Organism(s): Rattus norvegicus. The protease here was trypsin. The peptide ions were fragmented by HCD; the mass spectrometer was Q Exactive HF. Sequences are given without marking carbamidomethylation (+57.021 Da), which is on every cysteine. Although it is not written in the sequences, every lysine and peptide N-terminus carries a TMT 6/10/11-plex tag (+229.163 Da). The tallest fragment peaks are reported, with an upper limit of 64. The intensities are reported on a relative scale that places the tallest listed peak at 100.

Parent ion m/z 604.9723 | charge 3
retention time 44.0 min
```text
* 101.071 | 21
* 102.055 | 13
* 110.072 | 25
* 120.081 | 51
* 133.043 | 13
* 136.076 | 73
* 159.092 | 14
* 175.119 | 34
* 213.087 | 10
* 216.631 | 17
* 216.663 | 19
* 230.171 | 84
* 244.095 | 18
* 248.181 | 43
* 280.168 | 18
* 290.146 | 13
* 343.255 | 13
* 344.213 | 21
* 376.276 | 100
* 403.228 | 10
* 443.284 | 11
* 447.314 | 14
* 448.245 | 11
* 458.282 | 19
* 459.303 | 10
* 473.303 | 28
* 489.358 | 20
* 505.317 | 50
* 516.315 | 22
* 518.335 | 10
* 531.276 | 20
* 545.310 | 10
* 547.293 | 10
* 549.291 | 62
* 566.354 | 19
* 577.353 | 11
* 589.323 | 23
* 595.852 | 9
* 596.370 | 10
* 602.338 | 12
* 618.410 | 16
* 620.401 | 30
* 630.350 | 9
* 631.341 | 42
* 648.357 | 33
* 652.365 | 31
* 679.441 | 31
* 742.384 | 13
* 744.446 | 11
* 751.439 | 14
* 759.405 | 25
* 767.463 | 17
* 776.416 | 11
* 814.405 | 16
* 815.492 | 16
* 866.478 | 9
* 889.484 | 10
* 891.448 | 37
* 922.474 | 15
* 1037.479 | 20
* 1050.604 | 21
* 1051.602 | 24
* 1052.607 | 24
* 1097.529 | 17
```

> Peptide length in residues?
It has 13 residues.

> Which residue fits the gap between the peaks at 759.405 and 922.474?
The match is tyrosine (Y): gap 163.069, residue mass 163.063.

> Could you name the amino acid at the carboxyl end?
That is arginine (R).

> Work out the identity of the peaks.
{"y(1)": 175.119, "y(2)": 290.146, "y(3)": 403.228, "y(4)": 516.315, "y(5)": 631.341, "y(6)": 759.405, "y(7)": 922.474, "y(8)": 1037.479, "b(2)": 448.245, "b(3)": 549.291, "b(4)": 648.357, "b(5)": 776.416, "b(6)": 891.448, "y(6)-NH3": 742.384, "b(3)-H2O": 531.276, "b(4)-H2O": 630.350, "imm Q": 101.071, "imm Y": 136.076, "whole tag": 230.171}

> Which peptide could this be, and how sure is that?
SMTVQDYQDLIDR (0.99)

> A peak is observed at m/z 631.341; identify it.
m/z 631.341 represents y(5), namely the last 5 residues (DLIDR), charge 1+.